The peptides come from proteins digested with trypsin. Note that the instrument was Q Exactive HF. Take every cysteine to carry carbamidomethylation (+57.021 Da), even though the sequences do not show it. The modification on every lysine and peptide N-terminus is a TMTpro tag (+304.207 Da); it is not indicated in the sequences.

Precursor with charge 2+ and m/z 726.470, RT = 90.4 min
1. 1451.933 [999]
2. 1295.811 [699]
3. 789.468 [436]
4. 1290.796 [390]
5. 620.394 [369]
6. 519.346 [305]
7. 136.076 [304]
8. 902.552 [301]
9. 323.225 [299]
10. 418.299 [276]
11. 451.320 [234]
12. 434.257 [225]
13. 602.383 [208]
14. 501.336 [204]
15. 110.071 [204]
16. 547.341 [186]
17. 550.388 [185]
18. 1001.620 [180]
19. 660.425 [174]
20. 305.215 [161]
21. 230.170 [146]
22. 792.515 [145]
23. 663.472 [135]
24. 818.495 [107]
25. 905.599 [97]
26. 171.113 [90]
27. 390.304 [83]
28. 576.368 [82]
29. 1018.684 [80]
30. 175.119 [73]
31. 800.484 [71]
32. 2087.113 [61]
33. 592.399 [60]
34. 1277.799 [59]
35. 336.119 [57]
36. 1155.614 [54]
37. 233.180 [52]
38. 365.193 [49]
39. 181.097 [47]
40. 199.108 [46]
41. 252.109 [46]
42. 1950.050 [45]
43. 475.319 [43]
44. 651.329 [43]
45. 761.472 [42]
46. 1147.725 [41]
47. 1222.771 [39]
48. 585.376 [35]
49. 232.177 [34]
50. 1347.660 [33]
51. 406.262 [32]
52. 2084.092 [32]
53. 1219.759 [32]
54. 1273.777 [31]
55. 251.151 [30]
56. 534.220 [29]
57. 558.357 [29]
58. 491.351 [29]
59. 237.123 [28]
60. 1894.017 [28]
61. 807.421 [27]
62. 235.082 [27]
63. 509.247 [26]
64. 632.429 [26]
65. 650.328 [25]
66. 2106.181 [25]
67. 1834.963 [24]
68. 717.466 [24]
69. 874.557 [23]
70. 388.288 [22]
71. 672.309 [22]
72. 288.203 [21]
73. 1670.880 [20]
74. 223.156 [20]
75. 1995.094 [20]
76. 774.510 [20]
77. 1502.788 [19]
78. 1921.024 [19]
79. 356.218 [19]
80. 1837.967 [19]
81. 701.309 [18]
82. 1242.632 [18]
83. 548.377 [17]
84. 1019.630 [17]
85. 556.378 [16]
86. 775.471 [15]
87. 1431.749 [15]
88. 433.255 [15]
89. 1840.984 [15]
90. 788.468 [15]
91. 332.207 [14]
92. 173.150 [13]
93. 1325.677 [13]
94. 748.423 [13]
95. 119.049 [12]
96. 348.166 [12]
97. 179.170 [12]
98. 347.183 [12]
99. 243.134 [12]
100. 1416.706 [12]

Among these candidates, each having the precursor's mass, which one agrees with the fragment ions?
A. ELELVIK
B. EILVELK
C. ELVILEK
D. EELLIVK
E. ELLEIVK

E, sequence ELLEIVK. The b and y ion matches total 8 for A, 8 for B, 6 for C, 8 for D and 12 for E.

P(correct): 0.99
Peak assignments: 451.320 y1 | 550.388 y2 | 663.472 y3 | 792.515 y4 | 905.599 y5 | 1018.684 y6 | 434.257 b1 | 547.341 b2 | 660.425 b3 | 789.468 b4 | 902.552 b5 | 1001.620 b6 | 774.510 y4-H2O | 501.336 y6-NH3++ | 406.262 a1 | 519.346 a2 | 632.429 a3 | 761.472 a4 | 874.557 a5 | 717.466 parent-H2O++ | 1451.933 parent | 356.218 int(LLE) | 305.215 whole tag